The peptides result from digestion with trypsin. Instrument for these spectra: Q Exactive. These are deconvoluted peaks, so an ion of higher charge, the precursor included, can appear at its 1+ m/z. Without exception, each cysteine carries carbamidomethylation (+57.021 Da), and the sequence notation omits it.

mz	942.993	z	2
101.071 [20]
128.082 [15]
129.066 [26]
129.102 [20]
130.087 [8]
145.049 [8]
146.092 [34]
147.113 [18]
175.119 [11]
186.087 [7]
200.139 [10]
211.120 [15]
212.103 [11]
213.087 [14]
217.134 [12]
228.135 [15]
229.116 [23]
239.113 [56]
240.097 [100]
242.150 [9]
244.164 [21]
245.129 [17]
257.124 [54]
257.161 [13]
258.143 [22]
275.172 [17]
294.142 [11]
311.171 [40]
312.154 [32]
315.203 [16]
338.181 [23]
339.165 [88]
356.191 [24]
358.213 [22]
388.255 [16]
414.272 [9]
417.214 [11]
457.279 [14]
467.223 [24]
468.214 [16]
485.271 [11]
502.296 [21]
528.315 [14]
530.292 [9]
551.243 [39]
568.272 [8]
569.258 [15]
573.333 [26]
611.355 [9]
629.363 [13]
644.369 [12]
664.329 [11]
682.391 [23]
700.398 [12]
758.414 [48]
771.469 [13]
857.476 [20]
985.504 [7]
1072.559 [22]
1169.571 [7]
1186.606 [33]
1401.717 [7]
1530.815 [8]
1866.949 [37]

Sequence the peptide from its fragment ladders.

Neutral precursor mass: 1883.971 Da, from m/z 942.993 at charge 2+.

y-ion ladder, read starting at the C-terminus, from H2O plus a proton (19.018):
y1 147.113: +128.095 = K
y2 275.172: +128.059 = Q
y3 388.255: +113.083 = L/I
y4 502.296: +114.041 = N
y5 573.333: +71.037 = A
y6 644.369: +71.036 = A
y7 758.414: +114.045 = N
y8 857.476: +99.062 = V
y10 1072.559: +215.083 = perhaps N + T, or Q + S (order unknown)
y11 1186.606: +114.047 = N
Gap from the last y ion to MH+: 698.37 = a gap of unknown composition

b series from the N-terminal end, starting value H+ (1.007):
b2 257.124: +256.117 = possibly Q + Q
b3 356.191: +99.067 = V

b 356.191 plus y 1186.606 differs from the neutral mass plus two protons by 343.19 = a gap of unknown composition

Sequence with mass gaps: {256.117}V{343.19}N{215.083}VNAANLQK. L is written for L/I.

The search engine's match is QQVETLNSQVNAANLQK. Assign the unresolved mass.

256.117: QQ, 256.117 by calculation
343.19: ETL, 343.174 by calculation
215.083: SQ, 215.091 by calculation
The peptide's calculated mass is 1883.970 Da.

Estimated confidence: almost certain, 99%
Ions assigned: 101.071 a1+, 129.102 y1-H2O+, 130.087 y1-NH3+, 147.113 y1+, 186.087 int NA, 200.139 int QV-CO, 228.135 int QV, 229.116 int VE, 239.113 b2-H2O+, 240.097 b2-NH3+, 242.150 int LQ, 257.124 b2+, 257.161 y2-H2O+, 258.143 y2-NH3+, 275.172 y2+, 338.181 b3-H2O+, 339.165 b3-NH3+, 356.191 b3+, 388.255 y3+, 467.223 b4-H2O+, 468.214 b4-NH3+, 485.271 y4-NH3+, 502.296 y4+, 568.272 b5-H2O+, 569.258 b5-NH3+, 573.333 y5+, 644.369 y6+, 758.414 y7+, 857.476 y8+, 1072.559 y10+, 1169.571 y11-NH3+, 1186.606 y11+